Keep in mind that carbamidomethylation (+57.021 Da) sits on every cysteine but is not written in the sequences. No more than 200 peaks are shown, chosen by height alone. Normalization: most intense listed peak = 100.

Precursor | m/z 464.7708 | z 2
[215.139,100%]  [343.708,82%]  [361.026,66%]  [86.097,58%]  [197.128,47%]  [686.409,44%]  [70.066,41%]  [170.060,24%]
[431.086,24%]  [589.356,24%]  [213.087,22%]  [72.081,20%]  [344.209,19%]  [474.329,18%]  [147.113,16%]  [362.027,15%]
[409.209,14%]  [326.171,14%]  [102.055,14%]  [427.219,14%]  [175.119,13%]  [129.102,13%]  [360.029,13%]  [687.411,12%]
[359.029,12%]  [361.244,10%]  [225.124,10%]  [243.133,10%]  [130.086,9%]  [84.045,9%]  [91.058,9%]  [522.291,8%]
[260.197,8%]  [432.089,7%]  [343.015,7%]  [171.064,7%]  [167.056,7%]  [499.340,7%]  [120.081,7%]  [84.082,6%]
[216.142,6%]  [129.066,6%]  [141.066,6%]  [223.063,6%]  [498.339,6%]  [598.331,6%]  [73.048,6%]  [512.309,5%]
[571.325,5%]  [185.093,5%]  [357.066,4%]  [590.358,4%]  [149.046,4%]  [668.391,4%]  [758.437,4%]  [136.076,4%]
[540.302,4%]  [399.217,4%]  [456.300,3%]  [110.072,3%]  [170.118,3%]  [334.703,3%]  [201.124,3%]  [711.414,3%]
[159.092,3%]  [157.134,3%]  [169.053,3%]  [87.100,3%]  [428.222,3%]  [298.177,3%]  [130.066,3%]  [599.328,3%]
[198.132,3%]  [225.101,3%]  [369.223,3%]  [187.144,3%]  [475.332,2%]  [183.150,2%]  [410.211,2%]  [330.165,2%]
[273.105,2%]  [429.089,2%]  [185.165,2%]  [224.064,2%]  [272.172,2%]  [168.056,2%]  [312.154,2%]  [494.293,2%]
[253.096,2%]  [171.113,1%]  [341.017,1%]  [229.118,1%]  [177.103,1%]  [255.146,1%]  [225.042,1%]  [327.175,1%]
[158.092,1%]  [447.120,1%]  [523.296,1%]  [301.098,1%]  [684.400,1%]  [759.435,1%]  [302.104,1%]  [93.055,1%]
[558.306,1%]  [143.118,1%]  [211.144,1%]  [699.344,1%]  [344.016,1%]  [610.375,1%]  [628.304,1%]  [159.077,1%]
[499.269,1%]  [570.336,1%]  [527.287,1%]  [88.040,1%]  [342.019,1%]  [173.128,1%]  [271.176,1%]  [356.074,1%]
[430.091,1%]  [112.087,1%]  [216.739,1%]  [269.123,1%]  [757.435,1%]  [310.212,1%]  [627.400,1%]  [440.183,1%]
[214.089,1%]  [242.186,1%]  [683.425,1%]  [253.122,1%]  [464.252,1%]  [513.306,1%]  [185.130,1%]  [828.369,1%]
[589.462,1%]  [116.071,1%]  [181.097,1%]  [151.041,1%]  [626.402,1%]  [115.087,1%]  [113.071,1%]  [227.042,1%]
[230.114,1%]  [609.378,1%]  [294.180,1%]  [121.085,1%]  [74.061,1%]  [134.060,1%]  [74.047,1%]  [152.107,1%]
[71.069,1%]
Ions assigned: 147.113 (y1+ +K), 260.197 (y2+ +L), 361.244 (y3+ +T), 474.329 (y4+ +L), 589.356 (y5+ +D), 686.409 (y6+ +P), 343.708 (y6++), 243.133 (b2+ +EL), 129.102 (y1-H2O+), 130.086 (y1-NH3+), 242.186 (y2-H2O+), 668.391 (y6-H2O+), 334.703 (y6-H2O++), 225.124 (b2-H2O+), 102.055 (a1+), 215.139 (a2+), 183.150 (internal LP-CO), 185.093 (internal PD-CO), 201.124 (internal DL-CO), 211.144 (internal LP), 213.087 (internal PD), 229.118 (internal DL), 312.154 (internal DLT-H2O), 326.171 (internal LPD), 330.165 (internal DLT), 427.219 (internal PDLT), 540.302 (internal PDLTL), 70.066 (immonium P), 74.061 (immonium T), 84.045 (immonium E-H2O), 84.082 (immonium K-NH3), 86.097 (immonium L/I), 88.040 (immonium D), 71.069 (immonium P isotope), 87.100 (immonium L/I isotope), 214.089 (internal PD isotope), 216.142 (a2+ isotope), 327.175 (internal LPD isotope), 344.209 (y6++ isotope), 428.222 (internal PDLT isotope), 475.332 (y4+ isotope), 590.358 (y5+ isotope), 687.411 (y6+ isotope)
Candidate: ELPDLTLK
P(correct): 99%
Molecular formula: C42H73N9O14
Precursor mass error: -0.7 ppm
Intensity explained: 55%
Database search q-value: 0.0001
Protein: Adenylate cyclase (FRAAL6555, Q0RBK6)
Residues: 207-214
Measured neutral mass: 927.527 Da
Residues whose order the peaks leave open: E1-L2

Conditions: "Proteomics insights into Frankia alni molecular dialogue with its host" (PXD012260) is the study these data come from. In terms of species, the sample is from Frankia alni ACN14a. The digesting enzyme was trypsin. The measurements were made on Q Exactive.